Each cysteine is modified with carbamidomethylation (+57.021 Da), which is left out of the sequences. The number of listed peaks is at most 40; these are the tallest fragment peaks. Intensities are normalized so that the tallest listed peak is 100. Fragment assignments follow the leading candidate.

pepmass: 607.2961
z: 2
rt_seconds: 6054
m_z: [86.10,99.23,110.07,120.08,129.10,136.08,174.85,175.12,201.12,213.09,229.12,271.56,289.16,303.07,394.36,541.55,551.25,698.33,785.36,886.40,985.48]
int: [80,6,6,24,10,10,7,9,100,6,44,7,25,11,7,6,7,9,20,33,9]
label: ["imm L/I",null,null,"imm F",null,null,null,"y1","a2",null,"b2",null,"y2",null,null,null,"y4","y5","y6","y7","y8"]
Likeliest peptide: DIVTSFFDNR (confidence 0.99)
Modifications: none; Formula: C54H80N14O18; Calculated monoisotopic mass: 1212.5775 Da; Mass error: +0.1 ppm; Explained intensity: 83%; Bonds covered: 7 of 9; Measured neutral mass: 1212.578 Da; Residues whose order the peaks leave open: D1-I2, F7-D8

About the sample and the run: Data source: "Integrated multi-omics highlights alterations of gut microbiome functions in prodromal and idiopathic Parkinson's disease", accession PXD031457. Sample conditions: organism: human gut metagenome; material: feces. The digestion used trypsin. Measurements were performed with Q Exactive HF as the instrument.